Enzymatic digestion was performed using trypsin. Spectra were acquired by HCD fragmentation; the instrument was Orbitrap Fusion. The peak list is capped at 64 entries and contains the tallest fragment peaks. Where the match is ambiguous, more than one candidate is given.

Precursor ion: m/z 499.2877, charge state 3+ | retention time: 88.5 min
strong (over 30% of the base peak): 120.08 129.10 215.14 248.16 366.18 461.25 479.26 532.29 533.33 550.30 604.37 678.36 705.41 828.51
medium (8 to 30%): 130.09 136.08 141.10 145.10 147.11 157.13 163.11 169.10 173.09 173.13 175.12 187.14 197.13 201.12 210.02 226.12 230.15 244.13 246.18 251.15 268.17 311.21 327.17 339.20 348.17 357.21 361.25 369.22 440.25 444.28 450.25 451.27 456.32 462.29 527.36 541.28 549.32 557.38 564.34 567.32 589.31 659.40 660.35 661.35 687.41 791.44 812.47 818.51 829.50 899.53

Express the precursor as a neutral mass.
1494.841 Da, from (m/z − 1.00728) × 3.

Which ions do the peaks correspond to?
147.11: y1+, 248.16: y2+, 361.25: y3+, 462.29: y4+, 533.33: y5+, 604.37: y6+, 705.41: y7+, 818.51: y8+, 366.18: b3+, 479.26: b4+, 550.30: b5+, 678.36: b6+, 791.44: b7+, 129.10: y1-H2O+, 130.09: y1-NH3+, 230.15: y2-H2O+, 444.28: y4-H2O+, 687.41: y7-H2O+, 348.17: b3-H2O+, 461.25: b4-H2O+, 532.29: b5-H2O+, 660.35: b6-H2O+, 201.12: a2+, 451.27: a4+, 145.10: int(TA-CO), 173.09: int(TA), 187.14: int(LT-CO), 197.13: int(LT-H2O), 215.14: int(LT), 226.12: int(TAA-H2O), 244.13: int(TAA), 251.15: int(HL), 357.21: int(LTAA)

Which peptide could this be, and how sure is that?
1) EVHLAQLTAATLTK 99%

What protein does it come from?
Intermembrane lipid transfer protein VPS13A (VPS13A, Q96RL7), residues 610 to 623.

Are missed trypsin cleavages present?
None.

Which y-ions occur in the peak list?
y1, y2, y3, y4, y5, y6, y7 and y8.

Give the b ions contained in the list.
b3, b4, b5, b6 and b7.